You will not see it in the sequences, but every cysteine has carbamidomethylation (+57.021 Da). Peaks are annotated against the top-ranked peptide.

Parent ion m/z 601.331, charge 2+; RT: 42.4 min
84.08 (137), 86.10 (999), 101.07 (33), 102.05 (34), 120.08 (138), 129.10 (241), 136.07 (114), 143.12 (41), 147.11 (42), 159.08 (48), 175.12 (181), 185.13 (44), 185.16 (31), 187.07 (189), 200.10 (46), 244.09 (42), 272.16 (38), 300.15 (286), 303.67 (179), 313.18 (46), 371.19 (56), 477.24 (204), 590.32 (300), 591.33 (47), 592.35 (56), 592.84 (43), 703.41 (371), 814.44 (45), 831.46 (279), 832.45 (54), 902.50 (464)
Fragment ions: 175.12 (y1), 477.24 (y4), 590.32 (y5), 703.41 (y6), 831.46 (y7), 902.50 (y8), 187.07 (b2), 300.15 (b3), 371.19 (b4), 814.44 (y7-NH3), 159.08 (a2), 185.13 (int. AI), 200.10 (int. AQ), 313.18 (int. IAQ), 86.10 (immonium L/I), 101.07 (immonium Q)
Peptide: DAIAQILTNSR, almost certain, 99%
Chemical formula: C50H88N16O18 | Calculated monoisotopic mass: 1200.6463 Da | Explained intensity: 74% | Bonds covered: 7 of 10 | Order not shown by the fragments: D1-A2, T8-S10

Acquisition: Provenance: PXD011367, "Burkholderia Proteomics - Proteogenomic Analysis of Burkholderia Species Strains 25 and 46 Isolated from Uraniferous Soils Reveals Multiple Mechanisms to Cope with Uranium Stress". In terms of species, the sample is from Burkholderia sp. H5.7(2011). Two Burkholderia strains isolated from uranium-contaminated soil were grown in microcosms with or without uranyl nitrate to study how they cope with uranium stress. Cell proteomes from treated and untreated cultures at day 1, the time of maximum uranium depletion, were compared by label-free shotgun proteomics alongside genome sequencing. Conditions of this sample: strain: SRS-46; genome: SAMN08567954; material: cells; treatment: uranyl nitrate; dose: 1000 µM uranium; time: 1 day; medium: 4 M medium with 0.04% yeast extract. Digested with trypsin. Acquisition was done on Q Exactive.